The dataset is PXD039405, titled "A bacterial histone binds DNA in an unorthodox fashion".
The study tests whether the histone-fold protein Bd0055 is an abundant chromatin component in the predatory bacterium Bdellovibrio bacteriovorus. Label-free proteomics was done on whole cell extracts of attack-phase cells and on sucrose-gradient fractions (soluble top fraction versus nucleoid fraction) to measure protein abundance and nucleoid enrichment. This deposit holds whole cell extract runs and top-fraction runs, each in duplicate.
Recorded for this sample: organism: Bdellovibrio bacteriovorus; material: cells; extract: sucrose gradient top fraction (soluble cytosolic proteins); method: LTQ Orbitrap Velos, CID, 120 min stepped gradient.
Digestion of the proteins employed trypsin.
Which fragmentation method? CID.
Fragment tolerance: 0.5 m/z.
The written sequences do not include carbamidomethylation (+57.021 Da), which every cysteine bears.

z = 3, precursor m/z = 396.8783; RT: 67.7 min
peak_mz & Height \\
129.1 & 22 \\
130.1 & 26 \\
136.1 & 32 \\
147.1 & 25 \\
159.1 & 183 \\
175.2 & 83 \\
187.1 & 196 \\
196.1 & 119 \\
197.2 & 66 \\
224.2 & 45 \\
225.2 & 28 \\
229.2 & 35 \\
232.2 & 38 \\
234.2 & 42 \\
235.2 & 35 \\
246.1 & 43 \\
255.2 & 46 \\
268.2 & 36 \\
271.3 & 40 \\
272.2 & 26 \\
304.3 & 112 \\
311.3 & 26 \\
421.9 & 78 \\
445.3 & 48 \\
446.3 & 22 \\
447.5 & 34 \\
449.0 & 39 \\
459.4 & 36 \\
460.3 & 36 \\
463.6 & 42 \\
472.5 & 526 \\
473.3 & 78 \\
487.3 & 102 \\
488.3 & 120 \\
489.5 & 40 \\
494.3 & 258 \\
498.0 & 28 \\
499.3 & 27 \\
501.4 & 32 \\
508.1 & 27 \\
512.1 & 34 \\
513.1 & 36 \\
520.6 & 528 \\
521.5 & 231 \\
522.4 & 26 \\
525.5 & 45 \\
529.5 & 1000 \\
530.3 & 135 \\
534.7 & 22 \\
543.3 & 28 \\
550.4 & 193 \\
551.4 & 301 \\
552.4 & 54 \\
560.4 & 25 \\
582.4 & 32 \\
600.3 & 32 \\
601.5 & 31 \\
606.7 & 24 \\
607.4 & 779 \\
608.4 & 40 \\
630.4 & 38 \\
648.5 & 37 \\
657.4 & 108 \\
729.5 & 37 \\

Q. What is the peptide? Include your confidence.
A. MNTLFHNALK
Estimated confidence: 99%
Lower-ranked matches: nothing close

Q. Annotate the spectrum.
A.
y1	147.1
b2	246.1
b5^2	304.3
y4	445.3
y8^2	472.5
y9^2	529.5
y5	582.4
b5	607.4
b5 iso1	608.4
y6	729.5

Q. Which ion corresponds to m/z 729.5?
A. Peak at m/z 729.5, assigned y6: the last 6 residues (FHNALK), charge 1+.

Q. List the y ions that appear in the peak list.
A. y1, y4, y5, y6, y8 and y9.

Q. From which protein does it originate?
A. Uroporphyrinogen decarboxylase (B9G79_02225, A0A1Z3N4R5, Bdellovibrio bacteriovorus), residues 1 to 10.